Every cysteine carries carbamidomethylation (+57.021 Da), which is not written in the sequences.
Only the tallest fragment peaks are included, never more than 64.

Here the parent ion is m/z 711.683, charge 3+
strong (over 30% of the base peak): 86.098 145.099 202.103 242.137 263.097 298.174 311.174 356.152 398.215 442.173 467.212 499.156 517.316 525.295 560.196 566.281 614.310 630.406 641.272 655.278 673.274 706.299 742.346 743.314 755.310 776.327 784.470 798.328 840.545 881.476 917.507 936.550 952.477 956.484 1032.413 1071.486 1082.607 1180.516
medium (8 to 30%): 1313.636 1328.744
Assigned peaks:
ion	m/z
imm(L/I)	86.10
b4+	499.16
y5+	517.32
y6+	630.41
b6+	798.33
y8+	840.55
y9-H2O+	936.55
b8+	1032.41
Match: DMHDWLYAFNPLLAGTIR [0.90]
Modifications: none | Formula: C99H145N25O26S | Matched intensity: 25% | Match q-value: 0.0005 | Protein's organism: Homo sapiens | Measured neutral mass: 2132.027 Da | Order not shown by the fragments: D1-D4, W5-L6, Y7-A8, F9-N10, P11-L12, A14-R18

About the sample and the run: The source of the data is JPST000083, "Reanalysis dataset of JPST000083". The sample under study is from Homo sapiens. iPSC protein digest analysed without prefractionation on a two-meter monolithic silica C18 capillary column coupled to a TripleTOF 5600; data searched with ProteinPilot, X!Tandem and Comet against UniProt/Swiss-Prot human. The digesting enzyme was trypsin. The instrument in this experiment was TripleTOF 5600.